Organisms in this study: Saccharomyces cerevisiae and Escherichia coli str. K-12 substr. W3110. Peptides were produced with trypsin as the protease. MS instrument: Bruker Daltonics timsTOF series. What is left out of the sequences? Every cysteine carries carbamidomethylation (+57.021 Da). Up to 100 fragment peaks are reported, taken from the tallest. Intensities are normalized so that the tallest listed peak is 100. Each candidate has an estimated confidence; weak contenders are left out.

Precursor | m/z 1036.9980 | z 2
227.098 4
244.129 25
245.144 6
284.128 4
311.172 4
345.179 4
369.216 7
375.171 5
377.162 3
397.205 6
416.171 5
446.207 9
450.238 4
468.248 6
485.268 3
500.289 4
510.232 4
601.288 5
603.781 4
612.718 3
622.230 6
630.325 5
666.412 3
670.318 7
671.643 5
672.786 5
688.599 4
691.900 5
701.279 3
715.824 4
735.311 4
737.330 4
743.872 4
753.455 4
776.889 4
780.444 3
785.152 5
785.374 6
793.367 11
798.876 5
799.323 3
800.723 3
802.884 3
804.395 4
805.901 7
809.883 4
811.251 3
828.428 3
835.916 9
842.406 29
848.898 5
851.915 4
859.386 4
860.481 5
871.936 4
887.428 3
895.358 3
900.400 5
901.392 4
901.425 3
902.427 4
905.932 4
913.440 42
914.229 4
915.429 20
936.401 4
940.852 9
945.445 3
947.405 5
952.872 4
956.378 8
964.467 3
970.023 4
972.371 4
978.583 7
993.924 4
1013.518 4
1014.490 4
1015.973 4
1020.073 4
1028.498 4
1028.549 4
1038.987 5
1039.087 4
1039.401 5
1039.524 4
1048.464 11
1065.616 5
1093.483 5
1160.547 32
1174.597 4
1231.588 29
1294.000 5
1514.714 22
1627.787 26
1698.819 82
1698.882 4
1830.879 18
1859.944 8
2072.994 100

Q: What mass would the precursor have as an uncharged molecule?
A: 2071.981 Da, the result of (m/z minus 1.00728) times 2.

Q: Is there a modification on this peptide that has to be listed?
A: No modification to report.

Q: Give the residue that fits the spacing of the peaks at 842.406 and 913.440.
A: Observed difference: 71.034. Matching residue: alanine (A). Residue mass: 71.037.

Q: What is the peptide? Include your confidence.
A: FDGNRFYFIAPDALAMPQ
Conf.: very high

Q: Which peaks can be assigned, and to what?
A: y2+ = 244.129, y3+ = 375.171, y4+ = 446.207, y6+ = 630.325, y8+ = 842.406, y9+ = 913.440, b6+ = 737.330, b7+ = 900.400, b9+ = 1160.547, b10+ = 1231.588, b13+ = 1514.714, b14+ = 1627.787, b15+ = 1698.819, b16++ = 915.429, parent-NH3++ = 1028.498, parent+ = 2072.994, int(IAPD) = 397.205, int(PDALA) = 468.248

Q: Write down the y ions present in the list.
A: y2, y3, y4, y6, y8 and y9.

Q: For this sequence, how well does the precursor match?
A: The calculated value is m/z 1036.9986, and the resulting error is -0.5 ppm.

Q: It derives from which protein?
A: Aspartate carbamoyltransferase catalytic subunit (pyrB, P0A788, Escherichia coli), residues 180 to 197.